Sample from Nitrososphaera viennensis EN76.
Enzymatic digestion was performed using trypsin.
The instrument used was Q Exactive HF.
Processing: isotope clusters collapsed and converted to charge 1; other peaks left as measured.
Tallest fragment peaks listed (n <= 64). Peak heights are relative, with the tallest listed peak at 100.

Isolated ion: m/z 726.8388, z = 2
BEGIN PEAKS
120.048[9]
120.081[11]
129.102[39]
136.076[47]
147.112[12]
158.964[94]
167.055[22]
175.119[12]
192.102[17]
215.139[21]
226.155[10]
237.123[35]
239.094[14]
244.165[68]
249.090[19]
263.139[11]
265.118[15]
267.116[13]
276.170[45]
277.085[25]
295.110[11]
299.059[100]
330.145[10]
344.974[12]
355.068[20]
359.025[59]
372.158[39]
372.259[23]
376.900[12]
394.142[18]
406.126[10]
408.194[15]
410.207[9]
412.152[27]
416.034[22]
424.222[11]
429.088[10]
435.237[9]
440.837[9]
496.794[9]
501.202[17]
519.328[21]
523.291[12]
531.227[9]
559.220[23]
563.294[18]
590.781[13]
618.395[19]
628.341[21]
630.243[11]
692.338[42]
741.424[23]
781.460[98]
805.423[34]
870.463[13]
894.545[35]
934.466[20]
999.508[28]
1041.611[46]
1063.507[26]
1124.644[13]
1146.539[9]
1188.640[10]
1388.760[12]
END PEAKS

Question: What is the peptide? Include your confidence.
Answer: ELM[Oxidation]EEIEQLM[Oxidation]R [very strong]

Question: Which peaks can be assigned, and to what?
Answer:
y5	692.34
b3-H2O	372.16
y6	805.42
y8-CH4SO	999.51
y8	1063.51
y6-CH4SO	741.42
y5-CH4SO	628.34
a2	215.14
y7	934.47
y4	563.29
b4-H2O	501.20
y7-CH4SO	870.46
y1	175.12
b5-H2O	630.24
y9-CH4SO	1146.54
y3	435.24